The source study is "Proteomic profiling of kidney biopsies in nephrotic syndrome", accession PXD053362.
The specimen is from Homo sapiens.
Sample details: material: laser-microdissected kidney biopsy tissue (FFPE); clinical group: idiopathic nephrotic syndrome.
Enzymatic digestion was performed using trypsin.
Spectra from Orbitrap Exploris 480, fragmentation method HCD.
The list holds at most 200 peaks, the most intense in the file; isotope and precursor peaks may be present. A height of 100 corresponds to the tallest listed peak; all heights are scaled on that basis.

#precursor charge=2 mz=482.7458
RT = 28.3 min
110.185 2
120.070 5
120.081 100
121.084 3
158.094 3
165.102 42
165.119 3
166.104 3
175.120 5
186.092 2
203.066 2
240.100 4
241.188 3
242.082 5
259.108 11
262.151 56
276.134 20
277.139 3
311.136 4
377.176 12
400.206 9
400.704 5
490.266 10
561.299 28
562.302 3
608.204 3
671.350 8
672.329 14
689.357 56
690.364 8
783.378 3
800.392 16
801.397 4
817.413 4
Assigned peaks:
- 175.12: y1
- 262.15: y2
- 377.18: y3
- 490.27: y4
- 561.30: y5
- 689.36: y6
- 817.41: y7
- 276.13: b2
- 158.09: y1-NH3
- 671.35: y6-H2O
- 672.33: y6-NH3
- 800.39: y7-NH3
- 400.21: y7-H2O^2
- 259.11: b2-NH3
- 203.07: int(DS)
- 120.08: F immonium
- 121.08: F immonium M+1
- 277.14: b2 M+1
- 400.70: y7-H2O^2 M+1
- 562.30: y5 M+1
- 690.36: y6 M+1
- 801.40: y7-NH3 M+1
Top candidate: FQQAIDSR [0.99]
Modifications: none; Chemical formula: C41H65N13O14; Error: -0.4 ppm; Explained intensity: 83%; Source protein: Caspase-14 (CASP14, P31944); Location: 68-75; Observed mass: 963.477 Da; Stretches of unproven order: none